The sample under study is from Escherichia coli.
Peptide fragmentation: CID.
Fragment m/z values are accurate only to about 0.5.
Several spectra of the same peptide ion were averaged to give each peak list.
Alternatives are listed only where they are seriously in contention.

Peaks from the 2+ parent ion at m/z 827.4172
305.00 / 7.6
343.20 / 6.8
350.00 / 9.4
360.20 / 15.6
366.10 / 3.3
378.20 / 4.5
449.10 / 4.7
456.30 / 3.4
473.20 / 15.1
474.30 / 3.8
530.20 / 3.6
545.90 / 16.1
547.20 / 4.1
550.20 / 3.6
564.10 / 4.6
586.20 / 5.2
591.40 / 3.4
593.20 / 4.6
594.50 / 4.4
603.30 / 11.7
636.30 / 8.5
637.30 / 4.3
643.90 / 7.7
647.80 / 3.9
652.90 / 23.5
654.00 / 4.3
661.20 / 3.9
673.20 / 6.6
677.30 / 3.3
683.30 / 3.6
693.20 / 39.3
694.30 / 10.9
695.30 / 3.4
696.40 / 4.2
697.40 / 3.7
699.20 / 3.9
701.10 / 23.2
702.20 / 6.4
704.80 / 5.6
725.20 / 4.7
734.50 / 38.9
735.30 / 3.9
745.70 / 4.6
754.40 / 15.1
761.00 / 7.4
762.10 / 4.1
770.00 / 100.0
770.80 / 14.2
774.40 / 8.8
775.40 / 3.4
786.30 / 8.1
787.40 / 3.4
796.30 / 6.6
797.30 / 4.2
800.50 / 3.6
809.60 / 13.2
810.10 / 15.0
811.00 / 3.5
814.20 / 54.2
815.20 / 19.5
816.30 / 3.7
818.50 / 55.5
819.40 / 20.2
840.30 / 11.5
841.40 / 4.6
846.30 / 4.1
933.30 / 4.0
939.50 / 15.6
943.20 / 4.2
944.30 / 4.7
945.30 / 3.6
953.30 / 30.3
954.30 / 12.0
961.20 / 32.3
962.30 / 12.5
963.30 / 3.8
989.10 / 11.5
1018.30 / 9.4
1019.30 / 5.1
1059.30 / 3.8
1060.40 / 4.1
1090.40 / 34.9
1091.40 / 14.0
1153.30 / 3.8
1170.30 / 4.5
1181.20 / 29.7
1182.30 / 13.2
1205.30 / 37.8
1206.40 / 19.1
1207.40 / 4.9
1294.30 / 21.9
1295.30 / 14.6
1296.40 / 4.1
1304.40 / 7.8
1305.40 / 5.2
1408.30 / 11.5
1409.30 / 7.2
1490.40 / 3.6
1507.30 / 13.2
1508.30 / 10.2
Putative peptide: DAYVDHLFGYINVK (confidence 0.99)
Modified residues: none | Source protein: Phosphomannomutase (manB, P24175) | Protein positions: 153-166 | Residues whose order the peaks leave open: none
Peak annotations:
m/z 350.00: b3
m/z 360.20: y3
m/z 449.10: b4
m/z 473.20: y4
m/z 474.30: y4 13C
m/z 545.90: b5-H2O or y9++
m/z 564.10: b5
m/z 603.30: y10++
m/z 636.30: y5
m/z 637.30: y5 13C
m/z 652.90: y11++
m/z 673.20: a6
m/z 693.20: y6
m/z 694.30: y6 13C
m/z 701.10: b6
m/z 702.20: b6 13C
m/z 734.50: y12++
m/z 754.40: b13++
m/z 770.00: y13++
m/z 796.30: b7-H2O
m/z 797.30: b7-H2O 13C
m/z 814.20: b7
m/z 815.20: b7 13C
m/z 818.50: p-H2O++
m/z 840.30: y7
m/z 841.40: y7 13C
m/z 933.30: a8
m/z 943.20: b8-H2O
m/z 953.30: y8
m/z 954.30: y8 13C
m/z 961.20: b8
m/z 962.30: b8 13C
m/z 1018.30: b9
m/z 1019.30: b9 13C
m/z 1090.40: y9
m/z 1091.40: y9 13C
m/z 1153.30: a10
m/z 1181.20: b10
m/z 1182.30: b10 13C
m/z 1205.30: y10
m/z 1206.40: y10 13C
m/z 1294.30: b11
m/z 1295.30: b11 13C
m/z 1304.40: y11
m/z 1305.40: y11 13C
m/z 1408.30: b12
m/z 1409.30: b12 13C
m/z 1507.30: b13
m/z 1508.30: b13 13C